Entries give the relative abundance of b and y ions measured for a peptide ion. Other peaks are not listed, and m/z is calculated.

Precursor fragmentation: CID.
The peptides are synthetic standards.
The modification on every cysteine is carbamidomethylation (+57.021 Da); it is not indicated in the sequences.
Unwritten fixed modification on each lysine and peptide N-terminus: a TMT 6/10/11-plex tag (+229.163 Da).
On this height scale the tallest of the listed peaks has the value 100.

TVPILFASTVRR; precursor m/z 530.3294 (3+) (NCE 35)
175.119 , 18 = y1
266.172 , 2 = y4(2+)
309.688 , 6 = y5(2+)
331.220 , 8 = y2
345.206 , 8 = y6(2+)
418.741 , 13 = y7(2+)
430.286 , 44 = b2
475.283 , 12 = y8(2+)
580.350 , 25 = y10(2+)
618.368 , 18 = y5
629.885 , 9 = y11(2+)
640.423 , 74 = b4
689.405 , 14 = y6
707.935 , 100 = b11(2+)
753.507 , 69 = b5
836.474 , 9 = y7
900.576 , 5 = b6
949.558 , 1 = y8
971.613 , 2 = b7
1159.695 , 1 = y10
1258.763 , 1 = y11

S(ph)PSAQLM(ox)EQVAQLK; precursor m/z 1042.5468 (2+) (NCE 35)
376.276 , 53 = y1
397.169 , 62 = b1
489.360 , 31 = y2
522.816 , 5 = y7(2+)
581.253 , 7 = b3
596.334 , 4 = y8(2+)
617.418 , 34 = y3
652.290 , 15 = b4
688.456 , 66 = y4
716.905 , 8 = y10(2+)
752.424 , 6 = y11(2+)
780.349 , 43 = b5
787.524 , 32 = y5
795.940 , 22 = y12(2+)
844.466 , 26 = y13(2+)
893.433 , 37 = b6
915.582 , 33 = y6
1044.625 , 6 = y7
1169.511 , 18 = b8
1191.661 , 25 = y8
1297.570 , 13 = b9
1304.745 , 24 = y9
1396.638 , 22 = b10
1432.803 , 29 = y10
1467.675 , 20 = b11
1503.840 , 18 = y11
1590.872 , 2 = y12
1595.734 , 13 = b12
1687.925 , 100 = y13
1708.818 , 25 = b13

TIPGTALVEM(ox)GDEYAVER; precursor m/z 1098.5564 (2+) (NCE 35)
331.218 , 12 = b1
403.230 , 5 = y3
444.302 , 49 = b2
474.267 , 4 = y4
543.232 , 1 = y9(2+)
598.376 , 7 = b4
637.330 , 12 = y5
657.288 , 1 = y11(2+)
699.424 , 6 = b5
749.348 , 2 = y13(2+)
766.373 , 54 = y6
770.461 , 21 = b6
799.872 , 6 = y14(2+)
876.909 , 7 = y16(2+)
881.400 , 3 = y7
883.545 , 15 = b7
933.451 , 8 = y17(2+)
938.421 , 11 = y8
982.613 , 26 = b8
1085.457 , 11 = y9
1111.656 , 14 = b9
1214.499 , 16 = y10
1258.691 , 4 = b10
1313.568 , 10 = y11
1315.713 , 2 = b11
1426.652 , 11 = y12
1430.740 , 38 = b12
1497.689 , 9 = y13
1559.782 , 7 = b13
1598.737 , 3 = y14
1655.758 , 2 = y15
1722.846 , 3 = b14
1752.811 , 100 = y16
1793.883 , 1 = b15
1865.895 , 7 = y17
1892.951 , 1 = b16

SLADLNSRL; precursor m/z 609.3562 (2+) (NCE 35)
317.202 , 10 = b1
430.286 , 13 = b2
489.278 , 15 = y4
501.323 , 13 = b3
543.809 , 41 = b8(2+)
602.362 , 100 = y5
616.350 , 90 = b4
717.389 , 5 = y6
729.434 , 13 = b5
788.426 , 10 = y7
843.477 , 13 = b6
901.510 , 8 = y8
930.509 , 5 = b7

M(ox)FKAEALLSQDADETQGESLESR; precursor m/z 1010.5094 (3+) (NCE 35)
377.206 , 4 = b1
391.194 , 8 = y3
504.278 , 8 = y4
541.309 , 21 = b5(2+)
576.828 , 21 = b6(2+)
591.310 , 50 = y5
633.370 , 58 = b7(2+)
689.912 , 58 = b8(2+)
720.352 , 12 = y6
733.428 , 38 = b9(2+)
777.374 , 54 = y7
782.840 , 8 = y14(2+)
797.457 , 33 = b10(2+)
826.356 , 12 = y15(2+)
854.971 , 83 = b11(2+)
881.532 , 8 = b3
882.898 , 12 = y16(2+)
890.489 , 50 = b12(2+)
905.432 , 33 = y8
939.440 , 17 = y17(2+)
948.003 , 100 = b13(2+)
952.569 , 21 = b4
974.958 , 75 = y18(2+)
1063.048 , 25 = b15(2+)
1081.612 , 4 = b5
1127.077 , 33 = b16(2+)
1135.523 , 54 = y10
1155.588 , 8 = b17(2+)
1220.109 , 58 = b18(2+)
1250.550 , 29 = y11
1253.627 , 8 = y21(2+)
1263.625 , 17 = b19(2+)
1265.733 , 17 = b7
1320.167 , 25 = b20(2+)
1321.587 , 71 = y12
1327.161 , 4 = y22(2+)
1378.817 , 17 = b8
1384.689 , 46 = b21(2+)
1428.205 , 29 = b22(2+)
1436.614 , 67 = y13
1564.672 , 8 = y14
1651.704 , 42 = y15
1764.788 , 17 = y16
1877.872 , 4 = y17
1948.909 , 8 = y18

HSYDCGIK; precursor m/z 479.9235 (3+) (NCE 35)
245.184 , 2 = y2(2+)
309.166 , 3 = b3(2+)
353.710 , 10 = y4(2+)
366.679 , 21 = b4(2+)
367.229 , 12 = b1
376.276 , 100 = y1
411.223 , 5 = y5(2+)
446.695 , 36 = b5(2+)
454.261 , 7 = b2
475.205 , 2 = b6(2+)
489.360 , 17 = y2
531.747 , 33 = b7(2+)
536.271 , 2 = y7(2+)
546.381 , 37 = y3
617.324 , 9 = b3
706.412 , 8 = y4
732.351 , 14 = b4
821.439 , 3 = y5
892.382 , 1 = b5
949.404 , 8 = b6

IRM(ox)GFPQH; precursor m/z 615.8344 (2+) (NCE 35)
343.254 , 9 = b1
381.188 , 39 = y3
425.744 , 3 = b5(2+)
444.711 , 6 = y7(2+)
474.270 , 12 = b6(2+)
499.355 , 12 = b2
528.257 , 33 = y4
538.300 , 73 = b7(2+)
585.278 , 100 = y5
703.412 , 6 = b4
732.313 , 9 = y6
850.481 , 52 = b5
888.414 , 9 = y7
1075.592 , 45 = b7

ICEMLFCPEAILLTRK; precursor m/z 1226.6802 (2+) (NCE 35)
343.254 , 2 = b1
376.276 , 8 = y1
503.285 , 10 = b2
532.377 , 3 = y2
632.328 , 43 = b3
633.424 , 12 = y3
635.408 , 1 = y9(2+)
715.424 , 2 = y10(2+)
746.509 , 12 = y4
763.368 , 55 = b4
788.958 , 5 = y11(2+)
845.500 , 3 = y12(2+)
859.593 , 20 = y5
876.452 , 72 = b5
911.020 , 11 = y13(2+)
972.677 , 10 = y6
975.541 , 3 = y14(2+)
1023.520 , 65 = b6
1039.046 , 16 = b15(2+)
1043.714 , 48 = y7
1055.557 , 23 = y15(2+)
1172.756 , 12 = y8
1183.551 , 54 = b7
1269.809 , 100 = y9
1409.646 , 25 = b9
1429.840 , 84 = y10
1480.684 , 12 = b10
1576.908 , 72 = y11
1593.768 , 13 = b11
1689.992 , 31 = y12
1706.852 , 11 = b12
1819.936 , 5 = b13
1821.033 , 26 = y13
1920.984 , 2 = b14
1950.075 , 8 = y14